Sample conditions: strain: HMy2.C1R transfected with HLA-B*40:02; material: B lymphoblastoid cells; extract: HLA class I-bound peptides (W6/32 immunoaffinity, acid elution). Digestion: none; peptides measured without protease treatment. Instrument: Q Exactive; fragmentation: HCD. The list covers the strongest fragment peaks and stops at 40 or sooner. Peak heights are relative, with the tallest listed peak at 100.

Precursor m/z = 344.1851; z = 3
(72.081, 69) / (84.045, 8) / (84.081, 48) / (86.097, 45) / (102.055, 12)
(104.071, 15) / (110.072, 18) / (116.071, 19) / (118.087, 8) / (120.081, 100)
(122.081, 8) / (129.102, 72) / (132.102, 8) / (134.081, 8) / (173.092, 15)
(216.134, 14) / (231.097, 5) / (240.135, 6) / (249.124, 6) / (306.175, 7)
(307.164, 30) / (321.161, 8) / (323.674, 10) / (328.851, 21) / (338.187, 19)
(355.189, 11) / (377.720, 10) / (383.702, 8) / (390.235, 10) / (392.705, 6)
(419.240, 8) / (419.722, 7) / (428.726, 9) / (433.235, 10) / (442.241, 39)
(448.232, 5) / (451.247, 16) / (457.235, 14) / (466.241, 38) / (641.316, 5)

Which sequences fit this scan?
FERAHSKGV
Confidence: 99%

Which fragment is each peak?
72.081 (V immonium) | 84.045 (E-H2O immonium) | 84.081 (K-NH3 immonium) | 102.055 (E immonium) | 110.072 (H immonium) | 118.087 (y1+) | 120.081 (F immonium) | 216.134 (int SK) | 249.124 (a2+) | 321.161 (b5++) | 377.720 (y7++) | 390.235 (y4+) | 419.722 (b7-H2O++) | 428.726 (b7++) | 433.235 (y8-H2O++) | 442.241 (y8++) | 448.232 (b8-H2O++) | 457.235 (b8++) | 641.316 (b5+)

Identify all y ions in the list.
y1, y4, y7 and y8.